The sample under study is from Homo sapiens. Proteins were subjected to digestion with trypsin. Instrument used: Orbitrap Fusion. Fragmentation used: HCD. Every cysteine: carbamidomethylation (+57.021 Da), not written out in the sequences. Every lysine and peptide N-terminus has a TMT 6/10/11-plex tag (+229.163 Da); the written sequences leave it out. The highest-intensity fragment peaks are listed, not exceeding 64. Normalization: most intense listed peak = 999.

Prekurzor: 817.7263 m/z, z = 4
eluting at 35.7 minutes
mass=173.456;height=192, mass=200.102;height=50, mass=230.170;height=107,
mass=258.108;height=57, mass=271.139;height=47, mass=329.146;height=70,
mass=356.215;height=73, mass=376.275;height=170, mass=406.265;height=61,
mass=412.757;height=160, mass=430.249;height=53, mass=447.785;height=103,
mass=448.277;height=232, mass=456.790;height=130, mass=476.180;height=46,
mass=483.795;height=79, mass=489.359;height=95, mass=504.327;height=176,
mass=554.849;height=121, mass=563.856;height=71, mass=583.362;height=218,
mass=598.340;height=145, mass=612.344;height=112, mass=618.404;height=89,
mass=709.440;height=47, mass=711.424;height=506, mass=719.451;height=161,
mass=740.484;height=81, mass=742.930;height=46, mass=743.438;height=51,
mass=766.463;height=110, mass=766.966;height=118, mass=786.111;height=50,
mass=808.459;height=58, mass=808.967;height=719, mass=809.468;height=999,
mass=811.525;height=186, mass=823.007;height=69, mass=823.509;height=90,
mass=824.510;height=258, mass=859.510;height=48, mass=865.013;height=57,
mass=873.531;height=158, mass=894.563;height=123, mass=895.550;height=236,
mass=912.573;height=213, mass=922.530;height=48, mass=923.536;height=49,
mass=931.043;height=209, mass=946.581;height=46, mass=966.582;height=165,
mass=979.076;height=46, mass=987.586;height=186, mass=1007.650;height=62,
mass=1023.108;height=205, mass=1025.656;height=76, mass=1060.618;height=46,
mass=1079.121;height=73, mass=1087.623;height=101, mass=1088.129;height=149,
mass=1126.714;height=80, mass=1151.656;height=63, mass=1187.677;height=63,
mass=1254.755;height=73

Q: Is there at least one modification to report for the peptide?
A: No, none to report.

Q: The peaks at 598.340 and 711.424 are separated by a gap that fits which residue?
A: Spacing 113.084 -> leucine or isoleucine (L/I), residue mass 113.084.

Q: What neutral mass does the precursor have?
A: 3266.876 Da, found by subtracting 1.00728 from the m/z and multiplying the difference by 4.

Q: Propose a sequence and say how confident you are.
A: AEPALLAAQEALDTLNKNNLTELK
Confidence: very strong

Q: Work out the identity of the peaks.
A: 376.275 [y1 +K], 489.359 [y2 +L], 618.404 [y3 +E], 719.451 [y4 +T], 946.581 [y6 +NL], 1060.618 [y7 +N], 709.440 [y8++ +K], 766.463 [y9++ +N], 823.007 [y10++ +L], 873.531 [y11++ +T], 931.043 [y12++ +D], 987.586 [y13++ +L], 1023.108 [y14++ +A], 1087.623 [y15++ +E], 1151.656 [y16++ +Q], 430.249 [b2 +AE], 598.340 [b4 +PA], 711.424 [b5 +L], 824.510 [b6 +L], 895.550 [b7 +A], 966.582 [b8 +A], 865.013 [y11-NH3++], 922.530 [y12-NH3++], 979.076 [y13-NH3++], 1079.121 [y15-NH3++], 271.139 [internal AAQ], 329.146 [internal AQE], 230.170 [intact tag], 766.966 [y9++ isotope], 823.509 [y10++ isotope], 1088.129 [y15++ isotope]

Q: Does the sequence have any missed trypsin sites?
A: Count: 1. Location: after K17.

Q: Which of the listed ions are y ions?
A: y1, y2, y3, y4, y6, y7, y8, y9, y10, y11, y12, y13, y14, y15 and y16.

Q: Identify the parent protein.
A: Dynein axonemal heavy chain 17 (DNAH17, Q9UFH2), residues 3129 to 3152.

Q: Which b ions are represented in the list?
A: b2, b4, b5, b6, b7 and b8.